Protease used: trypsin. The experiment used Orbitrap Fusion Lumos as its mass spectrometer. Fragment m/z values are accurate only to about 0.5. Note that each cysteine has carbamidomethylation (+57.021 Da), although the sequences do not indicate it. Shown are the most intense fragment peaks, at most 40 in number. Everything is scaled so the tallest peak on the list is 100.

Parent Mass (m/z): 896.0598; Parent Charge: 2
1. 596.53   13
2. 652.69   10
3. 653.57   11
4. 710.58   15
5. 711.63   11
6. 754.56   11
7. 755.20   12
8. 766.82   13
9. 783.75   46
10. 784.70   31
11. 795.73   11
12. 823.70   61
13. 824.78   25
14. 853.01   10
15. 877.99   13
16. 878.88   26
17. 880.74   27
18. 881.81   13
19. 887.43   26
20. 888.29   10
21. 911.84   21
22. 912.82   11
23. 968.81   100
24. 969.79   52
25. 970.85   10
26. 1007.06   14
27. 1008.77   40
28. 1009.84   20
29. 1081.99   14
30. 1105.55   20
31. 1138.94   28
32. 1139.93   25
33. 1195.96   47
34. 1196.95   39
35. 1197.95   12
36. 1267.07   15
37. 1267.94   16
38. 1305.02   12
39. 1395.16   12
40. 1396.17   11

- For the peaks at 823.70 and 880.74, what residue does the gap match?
  The separation is 57.04, consistent with glycine (G) at residue mass 57.02.

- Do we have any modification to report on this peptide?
  Modifications to report: none.

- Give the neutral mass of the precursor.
  Result 1790.105 Da; calc: (m/z − 1.00728) × 2.

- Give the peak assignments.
  783.75 y7; 911.84 y8; 968.81 y9; 1081.99 y10; 1138.94 y11; 1195.96 y12; 1267.07 y13; 1395.16 y15; 596.53 b7; 653.57 b8; 710.58 b9; 823.70 b10; 880.74 b11; 1008.77 b12; 795.73 a10; 887.43 parent-H2O^2; 824.78 b10 iso1; 881.81 b11 iso1; 912.82 y8 iso1; 969.79 y9 iso1; 1009.84 b12 iso1; 1139.93 y11 iso1; 1196.95 y12 iso1; 1396.17 y15 iso1

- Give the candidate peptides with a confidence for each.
  VAILGAAGGIGQPLSLLLK - confident

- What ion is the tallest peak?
  The ion y9 accounts for m/z 968.81: the last 9 residues (GQPLSLLLK), charge 1+.

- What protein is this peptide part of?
  Malate dehydrogenase (MDH1-1, D8RHW2), residues 39 to 57.

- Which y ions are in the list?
  y7, y8, y9, y10, y11, y12, y13 and y15.

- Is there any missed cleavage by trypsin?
  No missed cleavages.